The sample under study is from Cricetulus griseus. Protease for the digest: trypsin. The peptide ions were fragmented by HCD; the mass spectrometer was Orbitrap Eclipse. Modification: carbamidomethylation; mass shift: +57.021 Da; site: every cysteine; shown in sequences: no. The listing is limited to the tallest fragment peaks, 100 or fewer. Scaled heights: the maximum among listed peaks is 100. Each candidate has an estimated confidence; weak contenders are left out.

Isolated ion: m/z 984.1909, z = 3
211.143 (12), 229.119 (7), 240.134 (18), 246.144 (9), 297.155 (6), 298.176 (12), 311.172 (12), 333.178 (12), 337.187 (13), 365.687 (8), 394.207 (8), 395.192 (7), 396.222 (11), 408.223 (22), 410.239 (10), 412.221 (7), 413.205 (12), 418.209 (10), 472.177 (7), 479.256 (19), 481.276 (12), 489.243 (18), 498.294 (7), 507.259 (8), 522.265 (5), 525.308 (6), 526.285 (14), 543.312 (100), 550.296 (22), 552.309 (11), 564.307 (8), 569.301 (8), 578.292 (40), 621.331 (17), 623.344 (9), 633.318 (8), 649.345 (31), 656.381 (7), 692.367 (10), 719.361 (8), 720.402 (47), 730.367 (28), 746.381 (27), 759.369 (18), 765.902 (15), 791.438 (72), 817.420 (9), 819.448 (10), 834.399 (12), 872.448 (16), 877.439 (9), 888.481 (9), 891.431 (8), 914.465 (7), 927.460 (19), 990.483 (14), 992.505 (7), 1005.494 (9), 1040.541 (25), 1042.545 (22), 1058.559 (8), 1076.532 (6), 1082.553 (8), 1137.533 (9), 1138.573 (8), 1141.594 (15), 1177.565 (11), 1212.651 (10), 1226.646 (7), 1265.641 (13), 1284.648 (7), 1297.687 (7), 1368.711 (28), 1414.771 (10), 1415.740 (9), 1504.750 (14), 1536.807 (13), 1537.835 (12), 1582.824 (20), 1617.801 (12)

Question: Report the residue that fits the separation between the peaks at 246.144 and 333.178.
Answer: Spacing 87.034 -> serine (S), residue mass 87.032.

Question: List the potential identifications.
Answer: AAPAPAAAVAPPGPSAAPAPAAGVFTDIPISNI
Confidence in the match: firm

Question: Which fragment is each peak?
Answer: y2-NH3 = 229.119, b3 = 240.134, y2 = 246.144, internal PAAG = 297.155, internal PIS = 298.176, b4 = 311.172, y3 = 333.178, internal APAP = 337.187, internal PAAGV = 396.222, b5 = 408.223, internal PAAAV = 410.239, b6 = 479.256, internal PAAAVA = 481.276, y5-H2O = 525.308, y5-NH3 = 526.285, y5 = 543.312, b7 = 550.296, b8 = 621.331, b9 = 720.402, b10 = 791.438, b11 = 888.481, b15 = 1226.646, b16 = 1297.687, b17 = 1368.711, y14 = 1414.771, b19 = 1536.807, y16 = 1582.824

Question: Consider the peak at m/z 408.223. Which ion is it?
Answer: At m/z 408.223 the ion is b5, which denotes the first 5 residues (AAPAP), charge 1+.